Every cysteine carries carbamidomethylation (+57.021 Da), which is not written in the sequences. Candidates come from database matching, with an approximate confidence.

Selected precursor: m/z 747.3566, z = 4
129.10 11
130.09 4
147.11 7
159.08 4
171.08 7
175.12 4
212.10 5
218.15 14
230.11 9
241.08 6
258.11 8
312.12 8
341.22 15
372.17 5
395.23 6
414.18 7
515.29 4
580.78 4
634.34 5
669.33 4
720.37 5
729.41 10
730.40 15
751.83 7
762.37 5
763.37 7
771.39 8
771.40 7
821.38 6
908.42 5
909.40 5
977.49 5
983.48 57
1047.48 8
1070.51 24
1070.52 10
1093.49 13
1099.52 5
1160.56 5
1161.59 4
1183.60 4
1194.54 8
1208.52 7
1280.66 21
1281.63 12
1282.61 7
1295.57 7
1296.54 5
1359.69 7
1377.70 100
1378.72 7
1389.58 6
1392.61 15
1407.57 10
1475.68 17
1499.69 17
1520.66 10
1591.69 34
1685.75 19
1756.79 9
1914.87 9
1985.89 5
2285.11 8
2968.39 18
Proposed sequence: QEASTGQSPEDHASLAPPLSPDHSSLEAK
Match confidence: 0.90
Mods: none; Theoretical neutral mass: 2985.3952 Da; Mass error: +0.7 ppm; Organism: Homo sapiens; Measured neutral mass: 2985.397 Da; Order taken from the database: Q1-E2, A3-Q7, S8-A16, P21-D22, S24-E27
Fragment annotation: 129.10 -> y1-H2O | 130.09 -> y1-NH3 | 147.11 -> y1 | 159.08 -> internal AS | 218.15 -> y2 | 230.11 -> a2 | 241.08 -> b2-NH3 | 258.11 -> b2 | 312.12 -> b3-NH3 | 395.23 -> internal PPLS | 634.34 -> y6 | 762.37 -> y22+++ | 771.40 -> y7 | 977.49 -> y19-H2O++ | 983.48 -> y9 | 1070.52 -> y10 | 1183.60 -> y11 | 1280.66 -> y12 | 1359.69 -> y13-H2O | 1377.70 -> y13 | 1407.57 -> b14-H2O | 1520.66 -> b15-H2O | 1591.69 -> b16-H2O | 1985.89 -> b20-H2O | 2285.11 -> y22

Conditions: Material from Homo sapiens was analysed. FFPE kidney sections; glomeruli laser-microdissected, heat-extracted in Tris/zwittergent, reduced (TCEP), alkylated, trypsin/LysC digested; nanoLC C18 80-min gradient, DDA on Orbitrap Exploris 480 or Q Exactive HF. Sample conditions: material: laser-microdissected glomeruli (FFPE kidney biopsy). Peptides were produced with trypsin as the protease.